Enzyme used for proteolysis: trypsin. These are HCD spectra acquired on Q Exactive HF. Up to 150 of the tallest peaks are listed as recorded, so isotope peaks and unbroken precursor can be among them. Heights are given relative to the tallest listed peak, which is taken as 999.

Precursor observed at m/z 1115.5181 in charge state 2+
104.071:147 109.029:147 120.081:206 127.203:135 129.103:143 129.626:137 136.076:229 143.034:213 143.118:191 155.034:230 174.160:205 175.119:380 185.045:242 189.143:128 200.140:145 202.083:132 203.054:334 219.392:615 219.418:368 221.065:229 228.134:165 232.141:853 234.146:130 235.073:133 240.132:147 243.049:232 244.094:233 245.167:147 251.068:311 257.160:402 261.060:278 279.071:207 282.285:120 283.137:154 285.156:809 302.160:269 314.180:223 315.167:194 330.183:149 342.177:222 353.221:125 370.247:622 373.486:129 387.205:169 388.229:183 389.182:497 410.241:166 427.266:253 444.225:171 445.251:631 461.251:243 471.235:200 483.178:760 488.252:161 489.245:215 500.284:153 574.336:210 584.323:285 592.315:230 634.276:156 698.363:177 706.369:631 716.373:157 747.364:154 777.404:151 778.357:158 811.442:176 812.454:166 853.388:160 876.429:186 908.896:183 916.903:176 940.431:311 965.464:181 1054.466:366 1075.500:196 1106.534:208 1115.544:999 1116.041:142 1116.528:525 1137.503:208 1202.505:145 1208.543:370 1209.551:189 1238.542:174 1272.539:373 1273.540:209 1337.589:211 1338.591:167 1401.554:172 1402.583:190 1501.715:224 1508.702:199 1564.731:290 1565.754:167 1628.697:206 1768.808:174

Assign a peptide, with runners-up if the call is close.
IGGGIGFGGLEAM[Oxidation]NSM[Oxidation]GGFGGVGR - 99%

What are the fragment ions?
[(232.14, "y2"), (285.16, "b4"), (445.25, "y5"), (706.37, "y8"), (257.16, "a4"), (175.12, "y1"), (1272.54, "y13"), (1208.54, "y13-CH4SO"), (1054.47, "y11"), (940.43, "y10"), (584.32, "b7-H2O"), (592.32, "y6"), (314.18, "y3-NH3"), (1337.59, "y14-CH4SO"), (1273.54, "y13 isotope"), (1137.50, "y12-CH4SO"), (1628.70, "y17"), (120.08, "Imm-F"), (143.12, "a2"), (1209.55, "y13-CH4SO isotope"), (876.43, "y10-CH4SO"), (388.23, "y4"), (698.36, "b9-H2O"), (811.44, "b10-H2O"), (916.90, "y19++"), (1768.81, "y19-CH4SO"), (1338.59, "y14-CH4SO isotope"), (228.13, "b3"), (853.39, "y9"), (716.37, "b9"), (200.14, "a3")]

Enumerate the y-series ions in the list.
y1, y2, y4, y5, y6, y8, y9, y10, y11, y13, y17 and y19.

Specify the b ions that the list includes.
b3, b4 and b9.

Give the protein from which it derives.
Myelin expression factor 2 (MYEF2, Q9P2K5), residues 377 to 400.

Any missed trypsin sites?
There are none.